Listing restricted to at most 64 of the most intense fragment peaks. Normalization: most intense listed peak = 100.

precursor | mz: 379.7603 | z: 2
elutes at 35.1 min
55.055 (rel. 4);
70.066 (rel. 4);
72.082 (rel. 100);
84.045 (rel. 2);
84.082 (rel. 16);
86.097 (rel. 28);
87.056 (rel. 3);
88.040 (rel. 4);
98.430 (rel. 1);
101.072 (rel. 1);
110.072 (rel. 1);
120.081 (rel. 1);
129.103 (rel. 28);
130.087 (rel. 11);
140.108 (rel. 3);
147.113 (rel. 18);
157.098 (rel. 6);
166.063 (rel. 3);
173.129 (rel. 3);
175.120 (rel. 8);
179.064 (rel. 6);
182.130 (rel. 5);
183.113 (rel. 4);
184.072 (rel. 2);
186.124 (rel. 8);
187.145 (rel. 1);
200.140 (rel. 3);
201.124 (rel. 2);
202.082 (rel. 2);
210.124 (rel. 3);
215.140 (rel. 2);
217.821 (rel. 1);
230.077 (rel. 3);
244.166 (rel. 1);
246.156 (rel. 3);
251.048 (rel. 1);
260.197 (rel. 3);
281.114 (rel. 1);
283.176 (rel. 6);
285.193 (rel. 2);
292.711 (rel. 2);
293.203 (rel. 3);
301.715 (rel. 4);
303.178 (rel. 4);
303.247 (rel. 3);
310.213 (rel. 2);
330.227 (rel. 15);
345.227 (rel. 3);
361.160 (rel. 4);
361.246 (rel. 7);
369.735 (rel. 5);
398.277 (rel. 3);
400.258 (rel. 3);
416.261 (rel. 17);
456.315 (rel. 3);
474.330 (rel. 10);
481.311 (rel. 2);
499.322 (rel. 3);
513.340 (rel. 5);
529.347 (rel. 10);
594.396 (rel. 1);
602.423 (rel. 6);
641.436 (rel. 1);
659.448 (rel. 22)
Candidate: VGKLTLK
How sure: near certain
Modifications: none | Elemental formula: C35H67N9O9 | Calculated mass: 757.5062 Da | Precursor error: -0.2 ppm | Backbone bonds with an ion: 6 of 6 | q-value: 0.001 | Protein: RuvB-like 2 (RUVBL2, Q9Y230) | Protein positions: 158-164 | Taxon: Homo sapiens | Neutral mass: 757.506 Da | Order not shown by the fragments: none
Interpreted peaks:
55.055 (rel. 4) <unassigned>;
70.066 (rel. 4) <unassigned>;
72.082 (rel. 100) <imm. V>;
84.045 (rel. 2) <unassigned>;
84.082 (rel. 16) <imm. K-NH3>;
86.097 (rel. 28) <imm. L/I>;
87.056 (rel. 3) <unassigned>;
88.040 (rel. 4) <unassigned>;
98.430 (rel. 1) <unassigned>;
101.072 (rel. 1) <unassigned>;
110.072 (rel. 1) <unassigned>;
120.081 (rel. 1) <unassigned>;
129.103 (rel. 28) <a2>;
130.087 (rel. 11) <y1-NH3>;
140.108 (rel. 3) <unassigned>;
147.113 (rel. 18) <y1>;
157.098 (rel. 6) <b2>;
166.063 (rel. 3) <unassigned>;
173.129 (rel. 3) <unassigned>;
175.120 (rel. 8) <unassigned>;
179.064 (rel. 6) <unassigned>;
182.130 (rel. 5) <unassigned>;
183.113 (rel. 4) <unassigned>;
184.072 (rel. 2) <unassigned>;
186.124 (rel. 8) <int. GK>;
187.145 (rel. 1) <int. LT-CO>;
200.140 (rel. 3) <unassigned>;
201.124 (rel. 2) <unassigned>;
202.082 (rel. 2) <unassigned>;
210.124 (rel. 3) <unassigned>;
215.140 (rel. 2) <int. LT>;
217.821 (rel. 1) <unassigned>;
230.077 (rel. 3) <unassigned>;
244.166 (rel. 1) <unassigned>;
246.156 (rel. 3) <unassigned>;
251.048 (rel. 1) <unassigned>;
260.197 (rel. 3) <y2>;
281.114 (rel. 1) <unassigned>;
283.176 (rel. 6) <unassigned>;
285.193 (rel. 2) <b3>;
292.711 (rel. 2) <y5-H2O++>;
293.203 (rel. 3) <y5-NH3++>;
301.715 (rel. 4) <y5++>;
303.178 (rel. 4) <unassigned>;
303.247 (rel. 3) <unassigned>;
310.213 (rel. 2) <unassigned>;
330.227 (rel. 15) <y6++>;
345.227 (rel. 3) <unassigned>;
361.160 (rel. 4) <unassigned>;
361.246 (rel. 7) <y3>;
369.735 (rel. 5) <unassigned>;
398.277 (rel. 3) <b4>;
400.258 (rel. 3) <int. GKLT>;
416.261 (rel. 17) <unassigned>;
456.315 (rel. 3) <y4-H2O>;
474.330 (rel. 10) <y4>;
481.311 (rel. 2) <b5-H2O>;
499.322 (rel. 3) <b5>;
513.340 (rel. 5) <unassigned>;
529.347 (rel. 10) <unassigned>;
594.396 (rel. 1) <b6-H2O>;
602.423 (rel. 6) <y5>;
641.436 (rel. 1) <y6-H2O>;
659.448 (rel. 22) <y6>

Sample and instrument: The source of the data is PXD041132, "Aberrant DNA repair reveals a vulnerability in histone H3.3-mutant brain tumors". Sample source (organism): Homo sapiens. Experimental condition: strain: U2OS; material: cells (histone gel bands from total extract). The protease here was trypsin. Spectra were recorded on Q Exactive HF using HCD fragmentation.